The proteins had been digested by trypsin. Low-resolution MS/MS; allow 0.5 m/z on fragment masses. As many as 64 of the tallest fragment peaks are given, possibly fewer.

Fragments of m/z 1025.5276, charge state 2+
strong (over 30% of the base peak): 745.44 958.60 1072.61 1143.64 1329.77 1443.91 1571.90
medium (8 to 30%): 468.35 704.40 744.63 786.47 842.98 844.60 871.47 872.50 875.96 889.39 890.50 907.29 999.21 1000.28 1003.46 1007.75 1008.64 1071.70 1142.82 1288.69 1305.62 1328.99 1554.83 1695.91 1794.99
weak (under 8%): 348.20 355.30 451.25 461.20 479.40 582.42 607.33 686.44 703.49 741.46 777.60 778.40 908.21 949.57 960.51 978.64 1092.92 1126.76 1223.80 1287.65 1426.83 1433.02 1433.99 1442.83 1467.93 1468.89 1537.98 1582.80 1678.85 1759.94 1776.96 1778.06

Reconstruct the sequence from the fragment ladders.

A precursor at m/z 1025.5276 with charge 2+ means a neutral mass of 2049.041 Da.

The y ions, taken from the C-terminus, build up from water plus a proton (19.018):
y 355.30: +336.28 = an open gap
y 468.35: +113.05 = L/I
y 582.42: +114.07 = N
y 745.44: +163.02 = Y
y 844.60: +99.16 = V
y 958.60: +114.00 = N
y 1072.61: +114.01 = N
y 1143.64: +71.03 = A
y 1329.77: +186.13 = W
y 1443.91: +114.14 = N
y 1571.90: +127.99 = K/Q
From: last y ion; to: whole peptide (MH+); difference: 478.15 = an open gap

Here is the b series, read from the N-terminus and starting from a proton (1.007):
b 479.40: +478.39 = an open gap
b 607.33: +127.93 = K/Q
b 907.29: +299.96 = maybe H + Y, or N + W; order not shown
b 978.64: +71.35 = A
b 1305.62: +326.98 = an open gap
b 1468.89: +163.27 = Y
b 1582.80: +113.91 = N
b 1695.91: +113.11 = L/I
b 1794.99: +99.08 = V
From the end of the b ladder to the whole peptide (MH+, less water): 237.05 = an open gap

Result: <478.39>(K/Q)NWANNVYNLV<237.05>, incomplete where a mass is shown. L is written for L/I.

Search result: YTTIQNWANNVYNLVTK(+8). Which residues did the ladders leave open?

YTTI weighs 478.243, for the gap of 478.39.
TK(+8) weighs 237.157, for the gap of 237.05.
Total: 2049.041 Da calculated, 2049.041 Da from the precursor.

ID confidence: 99%
Fragment ions:
* 1143.64 = y_10
* 1443.91 = y_12
* 1072.61 = y_9
* 1329.77 = y_11
* 1571.90 = y_13
* 745.44 = y_6
* 958.60 = y_8
* 1305.62 = b_11
* 890.50 = b_7-NH3
* 842.98 = y_14 2+
* 1794.99 = b_15
* 704.40 = b_6-NH3
* 1288.69 = b_11-NH3
* 907.29 = b_7
* 844.60 = y_7
* 786.47 = y_13 2+
* 1554.83 = y_13-NH3 or a_13
* 889.39 = b_7-H2O
* 1695.91 = b_14
* 468.35 = y_4
* 1287.65 = b_11-H2O
* 582.42 = y_5
* 777.60 = y_13-H2O 2+
* 978.64 = b_8
* 1426.83 = y_12-NH3
* 1468.89 = b_12
* 960.51 = b_8-H2O
* 908.21 = b_7 isotope
* 461.20 = b_4-H2O
* 1126.76 = y_10-NH3
* 479.40 = b_4
* 1776.96 = b_15-H2O
* 1678.85 = b_14-NH3
* 1582.80 = b_13
* 355.30 = y_3
* 703.49 = b_6-H2O
* 607.33 = b_5
* 348.20 = b_3-H2O